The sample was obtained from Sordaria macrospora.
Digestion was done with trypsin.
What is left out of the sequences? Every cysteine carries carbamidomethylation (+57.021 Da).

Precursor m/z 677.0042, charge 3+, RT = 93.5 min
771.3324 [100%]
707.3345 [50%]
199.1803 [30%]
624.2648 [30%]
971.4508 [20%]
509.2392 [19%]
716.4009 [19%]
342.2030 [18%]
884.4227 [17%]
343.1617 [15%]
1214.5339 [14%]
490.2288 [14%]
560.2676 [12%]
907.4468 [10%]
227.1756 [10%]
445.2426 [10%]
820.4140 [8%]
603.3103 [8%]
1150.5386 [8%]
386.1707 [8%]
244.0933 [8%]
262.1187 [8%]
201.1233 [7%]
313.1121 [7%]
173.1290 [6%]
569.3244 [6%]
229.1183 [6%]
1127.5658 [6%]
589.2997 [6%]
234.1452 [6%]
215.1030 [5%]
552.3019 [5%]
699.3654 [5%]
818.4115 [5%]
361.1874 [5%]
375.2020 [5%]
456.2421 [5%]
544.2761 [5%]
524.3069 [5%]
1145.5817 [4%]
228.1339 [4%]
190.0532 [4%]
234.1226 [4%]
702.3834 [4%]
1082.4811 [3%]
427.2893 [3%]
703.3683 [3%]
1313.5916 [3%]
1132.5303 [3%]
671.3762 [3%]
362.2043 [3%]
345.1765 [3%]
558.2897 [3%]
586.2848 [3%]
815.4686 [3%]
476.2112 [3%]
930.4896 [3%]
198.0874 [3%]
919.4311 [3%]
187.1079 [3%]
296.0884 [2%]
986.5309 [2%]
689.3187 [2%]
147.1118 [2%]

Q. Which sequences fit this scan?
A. LLDLNFVDQSIFDM[Oxidation]QSK, probability 0.99

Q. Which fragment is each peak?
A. 147.1118 y1 | 173.1290 int. SI-CO | 187.1079 int. VD-CO | 199.1803 a2 | 201.1233 int. SI | 215.1030 int. VD | 227.1756 b2 | 228.1339 int. LN | 229.1183 int. LD | 234.1226 int. NF-CO | 234.1452 y2 | 244.0933 int. DQ | 262.1187 int. NF | 342.2030 b3 | 343.1617 int. DLN | 345.1765 y3-NH3 | 361.1874 int. NFV | 362.2043 y3 | 375.2020 int. LNF | 386.1707 y6(2+) | 445.2426 y4-CH4SO | 456.2421 int. LDLN | 476.2112 int. NFVD | 490.2288 int. DLNF | 509.2392 y4 | 552.3019 b5-NH3 | 560.2676 y5-CH4SO | 569.3244 b5 | 624.2648 y5 | 699.3654 b6-NH3 | 707.3345 y6-CH4SO | 716.4009 b6 | 771.3324 y6 | 815.4686 b7 | 884.4227 y7 | 907.4468 y8-CH4SO | 930.4896 b8 | 971.4508 y8 | 1082.4811 y9-NH3 | 1127.5658 b10-H2O | 1145.5817 b10 | 1150.5386 y10-CH4SO | 1214.5339 y10 | 1313.5916 y11